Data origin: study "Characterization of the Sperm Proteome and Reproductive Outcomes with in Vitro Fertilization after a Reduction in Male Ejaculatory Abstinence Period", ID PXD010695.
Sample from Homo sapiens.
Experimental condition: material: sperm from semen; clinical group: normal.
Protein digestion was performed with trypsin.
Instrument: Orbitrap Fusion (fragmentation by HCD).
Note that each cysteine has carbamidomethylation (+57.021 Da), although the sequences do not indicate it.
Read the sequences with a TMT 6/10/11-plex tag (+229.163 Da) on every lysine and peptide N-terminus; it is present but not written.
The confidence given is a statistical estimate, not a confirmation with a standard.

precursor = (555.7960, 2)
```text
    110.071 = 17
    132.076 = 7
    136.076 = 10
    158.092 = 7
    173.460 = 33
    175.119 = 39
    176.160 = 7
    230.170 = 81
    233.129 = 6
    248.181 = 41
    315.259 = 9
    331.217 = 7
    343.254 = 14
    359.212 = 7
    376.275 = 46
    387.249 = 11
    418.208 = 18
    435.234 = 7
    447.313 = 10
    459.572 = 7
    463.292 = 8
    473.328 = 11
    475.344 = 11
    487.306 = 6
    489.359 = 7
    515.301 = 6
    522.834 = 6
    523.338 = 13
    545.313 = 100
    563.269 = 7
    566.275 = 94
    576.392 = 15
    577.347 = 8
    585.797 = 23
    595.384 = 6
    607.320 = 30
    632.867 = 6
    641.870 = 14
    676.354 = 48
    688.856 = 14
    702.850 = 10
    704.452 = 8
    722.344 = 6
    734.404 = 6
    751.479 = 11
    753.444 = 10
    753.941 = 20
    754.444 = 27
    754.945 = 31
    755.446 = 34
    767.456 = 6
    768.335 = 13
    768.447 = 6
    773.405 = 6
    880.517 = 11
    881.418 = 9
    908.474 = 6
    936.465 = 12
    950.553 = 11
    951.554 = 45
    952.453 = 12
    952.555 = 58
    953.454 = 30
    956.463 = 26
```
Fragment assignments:
136.076: imm Y
158.092: y1-NH3
175.119: y1
230.170: whole tag
315.259: a1
343.254: b1
418.208: y3-NH3
435.234: y3
545.313: b3
566.275: y4
676.354: b4
768.335: y6
773.405: b5
908.474: a6
936.465: b6
Peptide: LSDMPYR [probable]
Mods: only the fixed ones | Explained intensity: 38% | Bond coverage: 5 of 6 | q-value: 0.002 | Protein: Calicin (CCIN, Q13939) | Residues: 310-316 | Observed mass: 1109.577 Da